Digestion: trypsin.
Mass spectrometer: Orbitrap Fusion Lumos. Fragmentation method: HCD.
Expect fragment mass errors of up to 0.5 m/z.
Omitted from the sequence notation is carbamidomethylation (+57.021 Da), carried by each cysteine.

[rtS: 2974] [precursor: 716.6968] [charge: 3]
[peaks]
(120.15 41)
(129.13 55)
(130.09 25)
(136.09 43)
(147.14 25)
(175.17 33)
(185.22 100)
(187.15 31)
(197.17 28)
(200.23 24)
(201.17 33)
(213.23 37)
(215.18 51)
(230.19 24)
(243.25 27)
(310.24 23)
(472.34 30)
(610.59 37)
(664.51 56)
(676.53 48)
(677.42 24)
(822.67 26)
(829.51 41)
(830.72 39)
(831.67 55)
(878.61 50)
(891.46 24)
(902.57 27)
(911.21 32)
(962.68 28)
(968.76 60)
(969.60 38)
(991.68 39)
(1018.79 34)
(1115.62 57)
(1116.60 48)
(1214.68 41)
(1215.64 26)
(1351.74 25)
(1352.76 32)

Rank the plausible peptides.
IVDCPVIHVNGDSPEEVLR (confidence 99%)

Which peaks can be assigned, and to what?
y1 at 175.17, y7 at 829.51, y10 at 1115.62, y11 at 1214.68, y12 at 1351.74, y12(2+) at 676.53, y16(2+) at 911.21, y17(2+) at 968.76, b2 at 213.23, b3-H2O at 310.24, a2 at 185.22, y10 iso1 at 1116.60, y11 iso1 at 1215.64

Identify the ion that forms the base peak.
The ion a2 accounts for m/z 185.22: the first 2 residues (IV), charge 1+, minus CO.

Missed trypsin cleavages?
There are none.

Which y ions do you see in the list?
y1, y7, y10, y11, y12, y16 and y17.